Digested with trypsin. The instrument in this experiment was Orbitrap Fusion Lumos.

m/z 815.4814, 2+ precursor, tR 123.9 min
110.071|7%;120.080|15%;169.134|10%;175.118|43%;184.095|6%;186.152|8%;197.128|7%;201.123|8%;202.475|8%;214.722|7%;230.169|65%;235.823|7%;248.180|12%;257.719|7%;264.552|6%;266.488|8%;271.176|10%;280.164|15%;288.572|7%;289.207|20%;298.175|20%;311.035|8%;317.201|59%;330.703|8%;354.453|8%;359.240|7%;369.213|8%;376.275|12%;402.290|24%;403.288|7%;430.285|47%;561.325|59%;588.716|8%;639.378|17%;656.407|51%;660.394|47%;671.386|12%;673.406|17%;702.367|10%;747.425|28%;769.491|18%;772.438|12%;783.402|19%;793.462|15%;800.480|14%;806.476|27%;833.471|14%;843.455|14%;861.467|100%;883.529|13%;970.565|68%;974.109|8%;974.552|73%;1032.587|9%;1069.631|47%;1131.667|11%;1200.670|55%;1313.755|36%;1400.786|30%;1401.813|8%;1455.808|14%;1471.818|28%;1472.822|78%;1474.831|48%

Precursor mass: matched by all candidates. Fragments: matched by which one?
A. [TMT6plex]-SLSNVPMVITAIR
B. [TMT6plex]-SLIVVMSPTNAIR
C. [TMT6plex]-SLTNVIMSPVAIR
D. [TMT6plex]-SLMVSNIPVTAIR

D - [TMT6plex]-SLMVSNIPVTAIR. Per candidate, the matched b and y ions number 6 for A, 7 for B, 6 for C and 16 for D.

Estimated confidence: 99%
What each peak is:
- 175.118: y1
- 359.240: y3
- 656.407: y6
- 769.491: y7
- 883.529: y8
- 970.565: y9
- 1069.631: y10
- 1200.670: y11
- 1313.755: y12
- 317.201: b1
- 430.285: b2
- 561.325: b3
- 660.394: b4
- 747.425: b5
- 861.467: b6
- 974.552: b7
- 271.176: y2-NH3
- 639.378: y6-NH3
- 843.455: b6-H2O
- 289.207: a1
- 402.290: a2
- 833.471: a6
- 806.476: prec-H2O++
- 169.134: int(PV-CO)
- 197.128: int(PV)
- 201.123: int(VT)
- 280.164: int(PVT-H2O)
- 298.175: int(PVT)
- 369.213: int(PVTA)
- 230.169: tag ion